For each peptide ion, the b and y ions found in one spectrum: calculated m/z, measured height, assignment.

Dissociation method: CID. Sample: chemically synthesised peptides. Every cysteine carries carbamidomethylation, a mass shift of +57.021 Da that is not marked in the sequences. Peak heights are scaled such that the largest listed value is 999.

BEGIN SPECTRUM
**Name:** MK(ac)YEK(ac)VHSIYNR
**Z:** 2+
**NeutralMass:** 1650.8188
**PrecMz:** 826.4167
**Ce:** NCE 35
│ MZ │ height │ annotation │
│ 1477.714 │ 50 │ b11 │
│ 1363.672 │ 80 │ b10 │
│ 1350.680 │ 370 │ y10 │
│ 1200.608 │ 160 │ b9 │
│ 1187.617 │ 230 │ y9 │
│ 1087.524 │ 140 │ b8 │
│ 1058.574 │ 290 │ y8 │
│ 1000.492 │ 430 │ b7 │
│ 888.469 │ 390 │ y7 │
│ 863.433 │ 200 │ b6 │
│ 789.400 │ 999 │ y6 │
│ 764.365 │ 140 │ b5 │
│ 760.896 │ 180 │ y11++ │
│ 739.361 │ 10 │ b11++ │
│ 682.339 │ 30 │ b10++ │
│ 675.844 │ 200 │ y10++ │
│ 652.341 │ 719 │ y5 │
│ 594.259 │ 110 │ b4 │
│ 565.309 │ 230 │ y4 │
│ 529.791 │ 30 │ y8++ │
│ 465.217 │ 130 │ b3 │
│ 452.225 │ 320 │ y3 │
│ 444.738 │ 60 │ y7++ │
│ 302.153 │ 130 │ b2 │
│ 289.162 │ 40 │ y2 │
END SPECTRUM

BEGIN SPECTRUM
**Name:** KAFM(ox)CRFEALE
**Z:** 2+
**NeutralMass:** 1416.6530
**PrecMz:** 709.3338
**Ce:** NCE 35
│ MZ │ height │ annotation │
│ 1289.565 │ 143 │ y10 │
│ 1218.528 │ 102 │ y9 │
│ 1157.523 │ 41 │ b9 │
│ 1086.486 │ 41 │ b8 │
│ 1071.460 │ 82 │ y8 │
│ 957.443 │ 20 │ b7 │
│ 924.424 │ 102 │ y7 │
│ 810.375 │ 20 │ b6 │
│ 764.394 │ 41 │ y6 │
│ 645.286 │ 82 │ y10++ │
│ 635.807 │ 999 │ b10++ │
│ 579.265 │ 224 │ b9++ │
│ 543.747 │ 245 │ b8++ │
│ 536.234 │ 20 │ y8++ │
│ 261.145 │ 41 │ y2 │
END SPECTRUM

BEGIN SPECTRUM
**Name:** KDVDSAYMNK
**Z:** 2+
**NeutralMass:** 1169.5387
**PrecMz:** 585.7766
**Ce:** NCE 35
│ MZ │ height │ annotation │
│ 1042.451 │ 20 │ y9 │
│ 1024.440 │ 90 │ b9 │
│ 927.424 │ 999 │ y8 │
│ 910.398 │ 40 │ b8 │
│ 828.356 │ 50 │ y7 │
│ 779.357 │ 30 │ b7 │
│ 713.329 │ 100 │ y6 │
│ 626.297 │ 30 │ y5 │
│ 616.294 │ 50 │ b6 │
│ 555.260 │ 140 │ y4 │
│ 545.257 │ 100 │ b5 │
│ 521.729 │ 140 │ y9++ │
│ 464.216 │ 70 │ y8++ │
│ 458.225 │ 100 │ b4 │
│ 455.702 │ 90 │ b8++ │
│ 414.681 │ 40 │ y7++ │
│ 392.196 │ 40 │ y3 │
│ 390.182 │ 90 │ b7++ │
│ 357.168 │ 60 │ y6++ │
│ 343.198 │ 50 │ b3 │
│ 313.652 │ 50 │ y5++ │
│ 308.650 │ 20 │ b6++ │
│ 273.132 │ 10 │ b5++ │
│ 261.156 │ 40 │ y2 │
│ 244.129 │ 180 │ b2 │
END SPECTRUM

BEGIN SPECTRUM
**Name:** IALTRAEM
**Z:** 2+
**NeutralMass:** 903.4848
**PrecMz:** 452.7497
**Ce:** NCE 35
│ MZ │ height │ annotation │
│ 791.408 │ 160 │ y7 │
│ 755.441 │ 270 │ b7 │
│ 720.371 │ 999 │ y6 │
│ 626.398 │ 70 │ b6 │
│ 607.287 │ 330 │ y5 │
│ 555.361 │ 50 │ b5 │
│ 506.239 │ 80 │ y4 │
│ 399.260 │ 30 │ b4 │
│ 396.208 │ 10 │ y7++ │
│ 378.224 │ 160 │ b7++ │
│ 360.689 │ 200 │ y6++ │
│ 350.138 │ 20 │ y3 │
│ 298.213 │ 70 │ b3 │
│ 279.101 │ 20 │ y2 │
│ 253.623 │ 70 │ y4++ │
│ 185.128 │ 360 │ b2 │
│ 150.058 │ 80 │ y1 │
END SPECTRUM

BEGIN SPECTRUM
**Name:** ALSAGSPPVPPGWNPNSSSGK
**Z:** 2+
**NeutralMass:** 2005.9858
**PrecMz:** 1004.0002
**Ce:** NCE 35
│ MZ │ height │ annotation │
│ 1520.749 │ 130 │ y15 │
│ 1423.696 │ 30 │ y14 │
│ 1331.674 │ 50 │ b14 │
│ 1227.575 │ 999 │ y12 │
│ 1217.631 │ 40 │ b13 │
│ 1130.522 │ 20 │ y11 │
│ 1033.470 │ 20 │ y10 │
│ 976.448 │ 20 │ y9 │
│ 968.482 │ 10 │ y20++ │
│ 911.940 │ 40 │ y19++ │
│ 877.478 │ 10 │ b10 │
│ 868.424 │ 20 │ y18++ │
│ 832.905 │ 30 │ y17++ │
│ 804.394 │ 30 │ y16++ │
│ 790.369 │ 50 │ y8 │
│ 780.425 │ 340 │ b9 │
│ 760.878 │ 629 │ y15++ │
│ 676.326 │ 70 │ y7 │
│ 614.291 │ 20 │ y12++ │
│ 565.765 │ 10 │ y11++ │
│ 487.251 │ 20 │ b6 │
END SPECTRUM

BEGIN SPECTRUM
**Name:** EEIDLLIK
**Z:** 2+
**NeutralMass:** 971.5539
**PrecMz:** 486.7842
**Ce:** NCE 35
│ MZ │ height │ annotation │
│ 826.456 │ 10 │ b7 │
│ 714.476 │ 250 │ y6 │
│ 601.392 │ 719 │ y5 │
│ 373.281 │ 999 │ y3 │
│ 372.177 │ 20 │ b3 │
│ 357.742 │ 230 │ y6++ │
│ 260.197 │ 400 │ y2 │
│ 259.092 │ 30 │ b2 │
│ 147.113 │ 150 │ y1 │
END SPECTRUM

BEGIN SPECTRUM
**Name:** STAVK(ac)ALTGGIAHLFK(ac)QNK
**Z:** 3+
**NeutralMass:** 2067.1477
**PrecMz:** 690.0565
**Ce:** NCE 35
│ MZ │ height │ annotation │
│ 956.531 │ 20 │ y7 │
│ 940.541 │ 579 │ y17++ │
│ 928.510 │ 20 │ b10 │
│ 904.507 │ 330 │ b17++ │
│ 871.488 │ 20 │ b9 │
│ 855.489 │ 899 │ y15++ │
│ 819.472 │ 20 │ y6 │
│ 814.467 │ 40 │ b8 │
│ 770.436 │ 819 │ y14++ │
│ 734.917 │ 300 │ y13++ │
│ 713.419 │ 20 │ b7 │
│ 706.388 │ 30 │ y5 │
│ 681.891 │ 10 │ b14++ │
│ 678.375 │ 470 │ y12++ │
│ 627.851 │ 999 │ y11++ │
│ 625.349 │ 20 │ b13++ │
│ 600.335 │ 50 │ b6 │
│ 599.341 │ 90 │ y10++ │
│ 570.830 │ 80 │ y9++ │
│ 559.320 │ 40 │ y4 │
│ 529.298 │ 90 │ b5 │
│ 514.288 │ 20 │ y8++ │
│ 478.769 │ 30 │ y7++ │
│ 359.193 │ 50 │ b4 │
│ 260.124 │ 30 │ b3 │
END SPECTRUM

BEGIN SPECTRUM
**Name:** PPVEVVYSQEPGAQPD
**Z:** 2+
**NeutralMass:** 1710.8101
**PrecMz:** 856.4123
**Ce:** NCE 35
│ MZ │ height │ annotation │
│ 1481.727 │ 922 │ b14 │
│ 1353.668 │ 815 │ b13 │
│ 1289.601 │ 31 │ y12 │
│ 1282.631 │ 15 │ b12 │
│ 1190.532 │ 31 │ y11 │
│ 1128.557 │ 999 │ b10 │
│ 1091.464 │ 77 │ y10 │
│ 999.515 │ 138 │ b9 │
│ 928.401 │ 108 │ y9 │
│ 871.456 │ 46 │ b8 │
│ 841.369 │ 169 │ y8 │
│ 784.424 │ 230 │ b7 │
│ 713.310 │ 108 │ y7 │
│ 621.361 │ 123 │ b6 │
│ 584.267 │ 615 │ y6 │
│ 522.292 │ 31 │ b5 │
│ 423.224 │ 31 │ b4 │
│ 359.156 │ 138 │ y3 │
│ 294.181 │ 15 │ b3 │
END SPECTRUM

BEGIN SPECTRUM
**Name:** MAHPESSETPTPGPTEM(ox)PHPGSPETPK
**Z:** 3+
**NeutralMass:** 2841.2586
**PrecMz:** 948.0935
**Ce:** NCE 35
│ MZ │ height │ annotation │
│ 1796.747 │ 20 │ b17 │
│ 1674.779 │ 30 │ y16 │
│ 1649.711 │ 30 │ b16 │
│ 1577.726 │ 10 │ y15 │
│ 1520.669 │ 20 │ b15 │
│ 1423.652 │ 20 │ y13 │
│ 1322.568 │ 40 │ b13 │
│ 1300.057 │ 80 │ b25++ │
│ 1252.068 │ 999 │ y24++ │
│ 1249.534 │ 90 │ b24++ │
│ 1203.542 │ 60 │ y23++ │
│ 1193.562 │ 30 │ y11 │
│ 1168.494 │ 240 │ b11 │
│ 1139.021 │ 70 │ y22++ │
│ 1136.486 │ 40 │ b22++ │
│ 1095.505 │ 30 │ y21++ │
│ 1064.459 │ 20 │ b20++ │
│ 1051.989 │ 30 │ y20++ │
│ 1046.526 │ 110 │ y10 │
│ 1015.933 │ 120 │ b19++ │
│ 987.467 │ 90 │ y19++ │
│ 970.393 │ 120 │ b9 │
│ 936.943 │ 180 │ y18++ │
│ 898.877 │ 30 │ b17++ │
│ 888.417 │ 20 │ y17++ │
│ 869.346 │ 170 │ b8 │
│ 837.893 │ 509 │ y16++ │
│ 825.359 │ 30 │ b16++ │
│ 812.415 │ 250 │ y8 │
│ 789.367 │ 20 │ y15++ │
│ 760.838 │ 40 │ b15++ │
│ 740.303 │ 10 │ b7 │
│ 715.362 │ 30 │ y7 │
│ 712.330 │ 10 │ y13++ │
│ 658.341 │ 20 │ y6 │
│ 653.271 │ 30 │ b6 │
│ 597.285 │ 20 │ y11++ │
│ 571.309 │ 50 │ y5 │
│ 566.239 │ 30 │ b5 │
│ 523.767 │ 20 │ y10++ │
│ 475.241 │ 10 │ y9++ │
│ 474.256 │ 10 │ y4 │
│ 345.213 │ 20 │ y3 │
│ 340.144 │ 130 │ b3 │
END SPECTRUM

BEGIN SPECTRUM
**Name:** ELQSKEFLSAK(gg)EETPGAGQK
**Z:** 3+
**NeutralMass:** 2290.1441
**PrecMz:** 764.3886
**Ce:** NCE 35
│ MZ │ height │ annotation │
│ 1375.722 │ 20 │ b11 │
│ 1316.644 │ 60 │ y12 │
│ 1229.612 │ 70 │ y11 │
│ 1158.575 │ 130 │ y10 │
│ 1133.584 │ 200 │ b10 │
│ 1081.558 │ 50 │ y19++ │
│ 1073.027 │ 170 │ b19++ │
│ 1062.547 │ 130 │ b9 │
│ 1025.016 │ 220 │ y18++ │
│ 1008.997 │ 60 │ b18++ │
│ 980.487 │ 50 │ b17++ │
│ 975.515 │ 310 │ b8 │
│ 960.987 │ 380 │ y17++ │
│ 944.968 │ 60 │ b16++ │
│ 917.471 │ 430 │ y16++ │
│ 916.437 │ 849 │ y9 │
│ 867.931 │ 350 │ b14++ │
│ 862.430 │ 120 │ b7 │
│ 853.423 │ 80 │ y15++ │
│ 817.407 │ 90 │ b13++ │
│ 788.902 │ 190 │ y14++ │
│ 787.394 │ 360 │ y8 │
│ 752.886 │ 659 │ b12++ │
│ 715.362 │ 270 │ b6 │
│ 688.364 │ 150 │ b11++ │
│ 658.352 │ 999 │ y7 │
│ 615.310 │ 310 │ y11++ │
│ 586.320 │ 50 │ b5 │
│ 579.791 │ 480 │ y10++ │
│ 567.295 │ 50 │ b10++ │
│ 557.304 │ 929 │ y6 │
│ 531.777 │ 60 │ b9++ │
│ 488.261 │ 30 │ b8++ │
│ 460.251 │ 80 │ y5 │
│ 458.722 │ 50 │ y9++ │
│ 458.225 │ 30 │ b4 │
│ 431.719 │ 30 │ b7++ │
│ 403.230 │ 40 │ y4 │
│ 394.201 │ 30 │ y8++ │
│ 371.193 │ 100 │ b3 │
│ 358.185 │ 30 │ b6++ │
│ 332.193 │ 120 │ y3 │
│ 329.680 │ 30 │ y7++ │
│ 279.156 │ 10 │ y6++ │
│ 275.171 │ 30 │ y2 │
│ 243.134 │ 40 │ b2 │
END SPECTRUM